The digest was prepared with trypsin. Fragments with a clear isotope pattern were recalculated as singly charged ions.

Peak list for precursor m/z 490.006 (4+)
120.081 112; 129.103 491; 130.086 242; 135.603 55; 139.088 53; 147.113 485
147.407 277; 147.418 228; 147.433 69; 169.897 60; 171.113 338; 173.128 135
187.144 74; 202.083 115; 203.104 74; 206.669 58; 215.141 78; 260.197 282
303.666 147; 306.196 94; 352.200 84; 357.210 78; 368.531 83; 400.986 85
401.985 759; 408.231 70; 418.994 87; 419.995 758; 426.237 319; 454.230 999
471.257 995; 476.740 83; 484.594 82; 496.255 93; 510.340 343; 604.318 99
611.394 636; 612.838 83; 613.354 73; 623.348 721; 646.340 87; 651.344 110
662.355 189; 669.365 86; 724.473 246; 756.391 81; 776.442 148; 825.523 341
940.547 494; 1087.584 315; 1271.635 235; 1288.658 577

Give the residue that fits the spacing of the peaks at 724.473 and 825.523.
gap=101.050; residue=threonine (T); residue mass=101.048

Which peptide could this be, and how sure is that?
1. KLDNPTSNM(+15.99)DTLTHLLK | almost certain, 99%

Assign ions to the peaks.
454.230 b4-NH3, 471.257 b4, 611.394 y5, 1288.658 y11, 940.547 y8, 129.103 y1-H2O, 147.113 y1, 510.340 y4, 825.523 y7, 1087.584 y9, 260.197 y2, 724.473 y6, 130.086 y1-NH3, 1271.635 y11-NH3, 202.083 internal SN, 651.344 b6-H2O, 306.196 y5^2, 496.255 y13^3, 352.200 internal LTH, 756.391 b7, 215.141 internal TL, 357.210 b3, 187.144 y3^2

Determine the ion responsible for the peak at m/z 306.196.
Peak at m/z 306.196, assigned y5^2: the last 5 residues (THLLK), charge 2+.

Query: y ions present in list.
y1, y2, y3, y4, y5, y6, y7, y8, y9, y11 and y13.

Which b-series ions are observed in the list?
b3, b4 and b7.

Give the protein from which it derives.
Proton-coupled amino acid transporter-like protein pathetic isoform X1 (LOC113494023, A0A7E5VIC7, Trichoplusia ni), residues 82 to 98.